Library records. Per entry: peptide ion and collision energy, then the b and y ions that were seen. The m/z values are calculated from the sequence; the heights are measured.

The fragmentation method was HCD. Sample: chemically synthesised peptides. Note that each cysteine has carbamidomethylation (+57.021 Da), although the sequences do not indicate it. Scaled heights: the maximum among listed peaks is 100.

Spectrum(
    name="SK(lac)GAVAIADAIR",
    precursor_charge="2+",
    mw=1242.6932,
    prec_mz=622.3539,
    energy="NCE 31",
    mass_to_charge=[175.119,288.155,288.203,345.177,359.240,365.216,416.214,474.267,515.282,545.304,586.320,658.388,699.404,729.425,828.494,899.531,956.552],
    i=[17,51,3,32,16,1,27,5,5,15,5,25,1,52,32,12,100],
    annotation=["y1","b2","y2","b3","y3","y7++","b4","y4","b5","y5","b6","y6","b7","y7","y8","y9","y10"]
)

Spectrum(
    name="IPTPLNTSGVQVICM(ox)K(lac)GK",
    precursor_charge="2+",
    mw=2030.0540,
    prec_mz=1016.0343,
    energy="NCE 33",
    mass_to_charge=[147.113,204.134,211.144,312.192,404.250,409.245,522.329,551.286,636.372,881.473,980.541,1108.600,1207.617,1320.752],
    i=[16,50,100,71,77,32,18,35,18,10,38,32,14,23],
    annotation=["y1","y2","b2","b3","y3","b4","b5","y4","b6","b9","b10","b11","y10","b13"]
)

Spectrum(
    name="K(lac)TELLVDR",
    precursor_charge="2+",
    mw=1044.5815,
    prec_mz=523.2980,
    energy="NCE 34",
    mass_to_charge=[175.119,290.146,302.171,389.214,431.214,502.298,544.298,615.382,744.425,845.473],
    i=[52,12,22,19,17,37,4,46,100,84],
    annotation=["y1","y2","b2","y3","b3","y4","b4","y5","y6","y7"]
)

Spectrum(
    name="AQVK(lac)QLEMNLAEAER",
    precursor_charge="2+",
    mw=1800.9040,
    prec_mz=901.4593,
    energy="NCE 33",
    mass_to_charge=[175.119,200.103,299.171,304.162,375.199,499.287,504.241,575.278,627.346,688.362,740.430,802.405,933.446,1062.488,1175.573,1303.631,1503.747,1602.816],
    i=[75,100,33,5,25,10,16,23,4,10,5,22,34,36,42,35,8,6],
    annotation=["y1","b2","b3","y2","y3","b4","y4","y5","b5","y6","b6","y7","y8","y9","y10","y11","y12","y13"]
)

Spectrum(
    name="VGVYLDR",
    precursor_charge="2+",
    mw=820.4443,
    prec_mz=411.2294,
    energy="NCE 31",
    mass_to_charge=[157.097,175.119,256.166,283.650,290.146,333.184,361.695,403.230,419.229,566.293,647.340,665.362,722.383],
    i=[29,37,9,4,6,2,1,31,1,85,1,29,100],
    annotation=["b2","y1","b3","y4++","y2","y5++","y6++","y3","b4","y4","b6","y5","y6"]
)

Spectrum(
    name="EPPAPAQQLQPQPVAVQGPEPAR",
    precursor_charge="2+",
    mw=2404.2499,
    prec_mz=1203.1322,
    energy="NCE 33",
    mass_to_charge=[175.119,227.103,343.209,569.304,626.326,754.384,819.400,853.453,924.490,1060.542,1120.611,1345.722,1473.781,1552.812,1586.865],
    i=[17,5,19,6,15,17,5,12,15,8,41,100,14,5,13],
    annotation=["y1","b2","y3","y5","y6","y7","b8","y8","y9","b10","y11","y13","y14","b15","y15"]
)

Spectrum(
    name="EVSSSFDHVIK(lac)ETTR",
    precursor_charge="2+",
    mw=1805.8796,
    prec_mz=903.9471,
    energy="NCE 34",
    mass_to_charge=[175.119,229.118,316.150,377.214,506.257,528.296,585.809,659.344,702.859,706.373,746.376,789.892,819.457,889.369,918.525,988.437,1055.584,1101.521,1170.611,1317.680,1404.712,1491.744,1578.776],
    i=[44,23,22,20,19,17,8,8,13,44,16,45,100,22,51,16,63,15,48,23,28,15,25],
    annotation=["y1","b2","b3","y3","y4","y8++","y9++","y10++","y11++","y5","y12++","y13++","y6","b8","y7","b9","y8","b10","y9","y10","y11","y12","y13"]
)

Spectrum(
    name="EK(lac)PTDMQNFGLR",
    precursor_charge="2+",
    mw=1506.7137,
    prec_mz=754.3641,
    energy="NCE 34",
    mass_to_charge=[175.119,288.203,330.166,345.224,492.293,589.785,606.336,734.394,865.435,980.462,1081.510,1178.562],
    i=[20,3,16,3,4,13,6,9,20,20,16,100],
    annotation=["y1","y2","b2","y3","y4","y10++","y5","y6","y7","y8","y9","y10"]
)

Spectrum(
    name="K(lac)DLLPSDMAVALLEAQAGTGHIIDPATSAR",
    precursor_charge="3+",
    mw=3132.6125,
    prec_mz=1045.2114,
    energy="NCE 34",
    mass_to_charge=[175.119,246.156,316.150,333.188,429.234,434.236,522.258,542.318,602.326,717.353,783.405,830.437,841.430,847.926,904.469,943.521,961.010,996.529,1080.580,1081.582,1137.601,1147.102,1238.649,1248.132,1295.670,1296.658,1353.200,1366.707,1494.766,1565.803,1694.846,1807.930,1921.014],
    i=[7,1,52,2,100,3,1,7,85,10,3,7,1,2,3,7,3,4,4,5,7,2,4,1,14,18,1,12,6,9,9,7,3],
    annotation=["y1","y2","b2","y3","b3","y4","b9++","b4","y6","y7","y16++","y8","b7","y17++","y18++","y9","y19++","y20++","y10","y22++","y11","y23++","y12","y25++","y13","y26++","y27++","y14","y15","y16","y17","y18","y19"]
)